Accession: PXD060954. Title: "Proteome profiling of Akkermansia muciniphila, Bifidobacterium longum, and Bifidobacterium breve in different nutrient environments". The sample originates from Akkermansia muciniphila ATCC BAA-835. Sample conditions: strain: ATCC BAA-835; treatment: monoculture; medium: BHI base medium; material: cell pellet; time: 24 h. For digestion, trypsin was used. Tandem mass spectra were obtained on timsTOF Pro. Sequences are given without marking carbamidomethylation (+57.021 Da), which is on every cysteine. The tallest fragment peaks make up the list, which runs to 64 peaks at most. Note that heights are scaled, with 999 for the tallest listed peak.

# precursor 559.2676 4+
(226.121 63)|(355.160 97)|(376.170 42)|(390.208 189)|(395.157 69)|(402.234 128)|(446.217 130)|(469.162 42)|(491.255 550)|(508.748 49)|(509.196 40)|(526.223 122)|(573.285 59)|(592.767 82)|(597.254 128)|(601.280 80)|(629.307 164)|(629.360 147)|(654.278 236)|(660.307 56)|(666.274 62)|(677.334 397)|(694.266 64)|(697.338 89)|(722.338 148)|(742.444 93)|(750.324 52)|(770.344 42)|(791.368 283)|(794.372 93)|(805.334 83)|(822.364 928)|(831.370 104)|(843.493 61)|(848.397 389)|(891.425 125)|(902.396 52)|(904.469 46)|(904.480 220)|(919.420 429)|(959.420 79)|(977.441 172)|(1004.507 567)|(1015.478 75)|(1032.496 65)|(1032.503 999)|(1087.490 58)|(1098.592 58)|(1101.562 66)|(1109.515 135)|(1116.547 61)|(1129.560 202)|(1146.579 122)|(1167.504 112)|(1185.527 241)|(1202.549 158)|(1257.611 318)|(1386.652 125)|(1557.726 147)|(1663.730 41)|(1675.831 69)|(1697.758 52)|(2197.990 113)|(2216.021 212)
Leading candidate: KGCNHGPAPIPQEGNWTQSR
Probability correct: 99%
Chemical formula: C94H144N32O30S; Theoretical neutral mass: 2233.0447 Da; Precursor mass error: -1.5 ppm; Backbone bonds with an ion: 13 of 19; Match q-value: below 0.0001; Source protein: NIF system FeS cluster assembly NifU N-terminal domain-containing protein (Amuc_1902, B2UNK0); Position in protein: 15-34; Species: Akkermansia muciniphila; Neutral mass: 2233.041 Da; Order taken from the database: K1-H5, Q18-R20
Peaks accounted for:
* 390.21 = y3
* 491.26 = y4
* 677.33 = y5
* 791.37 = y6
* 848.40 = y7
* 977.44 = y8
* 1202.55 = y10
* 597.25 = b5
* 654.28 = b6
* 376.17 = b7^2
* 822.36 = b8
* 919.42 = b9
* 1032.50 = b10
* 1129.56 = b11
* 1257.61 = b12
* 629.31 = b12^2
* 1386.65 = b13
* 722.34 = b14^2
* 1557.73 = b15
* 660.31 = y5-NH3
* 831.37 = y7-NH3
* 959.42 = y8-H2O
* 1087.49 = y9-H2O
* 1185.53 = y10-NH3
* 592.77 = y10-H2O^2
* 805.33 = b8-NH3
* 902.40 = b9-NH3
* 1015.48 = b10-NH3
* 794.37 = a8
* 891.43 = a9
* 1004.51 = a10
* 1101.56 = a11
* 355.16 = int PQE
* 469.16 = int GCNH
* 526.22 = int PQEGN
Likely interfering peptide: TGNTINIPASK (2+, m/z 558.30): y4 402.23, y6 629.36, y7 742.44, y8 843.49